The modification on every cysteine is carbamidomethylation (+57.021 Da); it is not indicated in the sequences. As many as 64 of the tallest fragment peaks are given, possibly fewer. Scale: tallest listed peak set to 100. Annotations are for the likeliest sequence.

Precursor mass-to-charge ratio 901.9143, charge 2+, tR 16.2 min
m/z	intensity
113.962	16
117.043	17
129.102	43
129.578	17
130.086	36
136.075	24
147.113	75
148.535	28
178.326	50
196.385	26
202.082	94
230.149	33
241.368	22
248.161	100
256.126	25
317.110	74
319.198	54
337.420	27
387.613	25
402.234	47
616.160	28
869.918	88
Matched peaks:
- y1, 147.11
- y2, 248.16
- y3, 319.20
- b2, 202.08
- b3, 317.11
- y1-H2O, 129.10
- y1-NH3, 130.09
- y2-H2O, 230.15
- y4-CH4SO, 402.23
- parent-CH4SO++, 869.92
- immonium Y, 136.08
Proposed peptide: NSDYASATREEIM[+15.9949]ATK
Conf.: probable
Chemical formula: C73H119N21O30S; Theoretical neutral mass: 1801.8152 Da; Backbone bonds with an ion: 5 of 15; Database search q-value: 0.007; Observed mass: 1801.814 Da

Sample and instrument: This one is from Xenopus laevis. Conditions of this sample: material: egg extract replicating chromatin; fraction: band 07. enzyme=trypsin. Analysis was carried out on Orbitrap Fusion Lumos.